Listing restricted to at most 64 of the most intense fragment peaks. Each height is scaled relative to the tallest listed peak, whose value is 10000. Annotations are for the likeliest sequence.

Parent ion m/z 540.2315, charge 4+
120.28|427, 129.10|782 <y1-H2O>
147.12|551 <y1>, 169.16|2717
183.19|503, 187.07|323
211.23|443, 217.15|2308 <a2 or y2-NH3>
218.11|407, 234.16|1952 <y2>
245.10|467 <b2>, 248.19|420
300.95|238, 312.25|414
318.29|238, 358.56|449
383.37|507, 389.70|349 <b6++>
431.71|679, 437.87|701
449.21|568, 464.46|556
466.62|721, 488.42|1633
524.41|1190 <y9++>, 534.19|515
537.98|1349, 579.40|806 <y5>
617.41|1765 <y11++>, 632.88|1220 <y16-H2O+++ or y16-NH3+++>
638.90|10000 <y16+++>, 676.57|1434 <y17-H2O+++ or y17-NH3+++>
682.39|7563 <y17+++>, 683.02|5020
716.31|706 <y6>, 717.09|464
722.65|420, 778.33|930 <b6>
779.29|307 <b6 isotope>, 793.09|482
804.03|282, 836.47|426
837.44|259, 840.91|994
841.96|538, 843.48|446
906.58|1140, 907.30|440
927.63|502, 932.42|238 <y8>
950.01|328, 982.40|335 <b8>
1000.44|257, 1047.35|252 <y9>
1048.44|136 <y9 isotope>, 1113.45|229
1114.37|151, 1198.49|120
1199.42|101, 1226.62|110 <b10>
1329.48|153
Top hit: LMDRFDFGEDSEHSEESK
Posterior probability: 0.99
Modifications: none
Molecular formula: C90H132N24O36S
Calculated mass: 2156.8957 Da
Precursor error: +0.6 ppm
Intensity explained: 56%
Backbone bonds with an ion: 11 of 17
Protein match: SR-related and CTD-associated factor 8 (Scaf8, Q6DID3)
Location: 263-280
Species: Mus musculus
Observed mass: 2156.897 Da
Order taken from the database: D3-D6, S11-E12, S14-E16

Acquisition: The sample was taken from Mus musculus. Recorded for this sample: strain: Swiss; material: brain synaptic membrane fraction; time: postnatal day 15. The protein sample was treated with trypsin for digestion. The instrument was Orbitrap Fusion, and the fragmentation method was HCD. Expect fragment mass errors of up to 0.5 m/z.